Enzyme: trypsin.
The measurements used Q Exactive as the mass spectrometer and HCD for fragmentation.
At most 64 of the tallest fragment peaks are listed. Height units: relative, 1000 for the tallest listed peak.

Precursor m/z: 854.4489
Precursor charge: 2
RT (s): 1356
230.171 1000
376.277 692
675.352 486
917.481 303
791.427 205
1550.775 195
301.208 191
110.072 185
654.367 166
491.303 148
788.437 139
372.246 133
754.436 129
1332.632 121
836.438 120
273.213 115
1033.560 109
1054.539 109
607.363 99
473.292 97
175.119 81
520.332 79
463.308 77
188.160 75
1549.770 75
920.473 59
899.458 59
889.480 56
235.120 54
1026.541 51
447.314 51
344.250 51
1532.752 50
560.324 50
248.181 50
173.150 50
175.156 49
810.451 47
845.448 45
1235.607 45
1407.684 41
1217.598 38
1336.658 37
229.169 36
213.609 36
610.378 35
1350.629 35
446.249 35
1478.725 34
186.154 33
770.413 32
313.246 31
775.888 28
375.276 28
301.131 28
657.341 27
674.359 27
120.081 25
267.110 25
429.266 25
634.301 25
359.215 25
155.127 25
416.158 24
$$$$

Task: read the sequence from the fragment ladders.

Precursor m/z 854.4489, charge 2+, neutral mass 1706.883 Da.

y ions, from the C-terminus, starting at water plus a proton (19.018):
y1 376.277: +357.259 = K(+229.16)
y2 491.303: +115.026 = D
y3 654.367: +163.064 = Y
y4 791.427: +137.060 = H
y5 920.473: +129.046 = E
y6 1033.560: +113.087 = L/I
y8 1235.607: +202.047 = a mass that would fit D + S
y9 1336.658: +101.051 = T
y10 1407.684: +71.026 = A
Subtract the last y ion from the whole peptide (MH+): 300.21 = A with the terminal +229.16

We read the b series from the N-terminus, starting from a proton (1.007):
b1 301.208: +300.201 = A with the terminal +229.16
b2 372.246: +71.038 = A
b3 473.292: +101.046 = T
b4 560.324: +87.032 = S
b5 675.352: +115.028 = D
b6 788.437: +113.085 = L/I
b7 917.481: +129.044 = E
b8 1054.539: +137.058 = H
b9 1217.598: +163.059 = Y
b10 1332.632: +115.034 = D
Between the last b ion and the whole peptide (MH+ - H2O): 357.25 = K(+229.16)

[TMT6plex]-AATSDLEHYDK[TMT6plex], calculated mass 1706.888 Da, is the peptide that was matched. Telling L from I takes more than these masses.

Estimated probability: 90%
Peak assignments:
| m/z | ion |
|---|---|
| 110.072 | imm(H) |
| 230.171 | tag ion |
| 267.110 | int EH |
| 273.213 | a1 |
| 301.131 | int HY |
| 301.208 | b1 |
| 344.250 | a2 |
| 372.246 | b2 |
| 376.277 | y1 |
| 416.158 | int HYD |
| 473.292 | b3 |
| 491.303 | y2 |
| 560.324 | b4 |
| 654.367 | y3 |
| 657.341 | b5-H2O |
| 675.352 | b5 |
| 788.437 | b6 |
| 791.427 | y4 |
| 845.448 | precursor-H2O(2+) |
| 889.480 | a7 |
| 899.458 | b7-H2O |
| 917.481 | b7 |
| 920.473 | y5 |
| 1026.541 | a8 |
| 1033.560 | y6 |
| 1054.539 | b8 |
| 1217.598 | b9 |
| 1235.607 | y8 |
| 1332.632 | b10 |
| 1336.658 | y9 |
| 1407.684 | y10 |